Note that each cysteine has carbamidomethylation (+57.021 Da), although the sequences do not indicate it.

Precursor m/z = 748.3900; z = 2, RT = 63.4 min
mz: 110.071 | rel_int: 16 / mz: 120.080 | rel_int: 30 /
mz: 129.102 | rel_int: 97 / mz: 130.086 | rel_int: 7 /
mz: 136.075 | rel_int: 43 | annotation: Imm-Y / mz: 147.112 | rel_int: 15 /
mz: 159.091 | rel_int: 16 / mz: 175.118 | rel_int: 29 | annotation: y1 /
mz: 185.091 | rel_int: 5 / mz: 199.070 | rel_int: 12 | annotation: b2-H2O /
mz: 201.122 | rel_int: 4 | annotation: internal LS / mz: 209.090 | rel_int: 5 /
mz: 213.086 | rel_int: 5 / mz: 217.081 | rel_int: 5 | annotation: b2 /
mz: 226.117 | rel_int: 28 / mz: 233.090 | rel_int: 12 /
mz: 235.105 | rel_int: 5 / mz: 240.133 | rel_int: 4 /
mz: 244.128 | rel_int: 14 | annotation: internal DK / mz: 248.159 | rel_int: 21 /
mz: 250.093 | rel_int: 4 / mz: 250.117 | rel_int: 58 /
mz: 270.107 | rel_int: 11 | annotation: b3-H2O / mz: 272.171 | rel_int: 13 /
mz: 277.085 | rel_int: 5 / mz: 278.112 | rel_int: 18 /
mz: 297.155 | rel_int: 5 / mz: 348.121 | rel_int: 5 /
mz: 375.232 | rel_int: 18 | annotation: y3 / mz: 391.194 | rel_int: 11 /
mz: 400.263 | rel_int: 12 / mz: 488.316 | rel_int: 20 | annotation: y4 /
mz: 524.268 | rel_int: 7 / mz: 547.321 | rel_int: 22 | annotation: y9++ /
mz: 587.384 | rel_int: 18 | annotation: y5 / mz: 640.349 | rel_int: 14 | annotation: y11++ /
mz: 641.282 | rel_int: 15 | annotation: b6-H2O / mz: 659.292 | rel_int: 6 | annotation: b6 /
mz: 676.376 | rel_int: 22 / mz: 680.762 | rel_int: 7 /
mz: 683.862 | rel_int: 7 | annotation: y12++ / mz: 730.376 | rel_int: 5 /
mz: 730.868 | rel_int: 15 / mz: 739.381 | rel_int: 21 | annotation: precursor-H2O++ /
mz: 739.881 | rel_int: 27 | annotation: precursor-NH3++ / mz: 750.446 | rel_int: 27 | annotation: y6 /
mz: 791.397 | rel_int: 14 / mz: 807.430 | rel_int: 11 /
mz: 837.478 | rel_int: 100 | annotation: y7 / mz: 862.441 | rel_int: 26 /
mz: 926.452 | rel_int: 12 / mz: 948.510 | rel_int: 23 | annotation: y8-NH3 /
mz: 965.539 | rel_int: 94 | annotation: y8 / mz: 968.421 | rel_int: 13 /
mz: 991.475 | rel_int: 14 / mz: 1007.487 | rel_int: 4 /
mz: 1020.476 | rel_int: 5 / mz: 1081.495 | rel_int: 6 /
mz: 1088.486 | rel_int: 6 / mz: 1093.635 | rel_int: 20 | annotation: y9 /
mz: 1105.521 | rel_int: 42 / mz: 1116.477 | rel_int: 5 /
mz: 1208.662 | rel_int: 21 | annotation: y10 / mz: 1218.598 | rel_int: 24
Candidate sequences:
  ESADKQSYVLSIR (99%)
PTMs: none | Intensity explained: 47% | Protein match: Tyrosine-protein kinase (MEDL_53516, A0A8S3U615) | Position in protein: 150-162 | Taxon: Mytilus edulis | Measured neutral mass: 1494.765 Da
Probable co-eluting peptide: NYINEADFEKPR (2+), giving y2 272.171, b2 278.112, b3 391.194, y3 400.263, y5 676.376, y6 791.397, y7 862.441, y8 991.475, y9 1105.521, y10 1218.598

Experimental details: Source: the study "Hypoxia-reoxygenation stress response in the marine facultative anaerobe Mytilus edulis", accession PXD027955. The analysed material came from Mytilus edulis. Sample conditions: material: digestive gland mitochondria; extract: phosphoprotein enrichment; treatment: hypoxia-reoxygenation (10 min anoxia, 15 min reoxygenation). The protein sample was treated with trypsin for digestion. Note that the instrument was Q Exactive.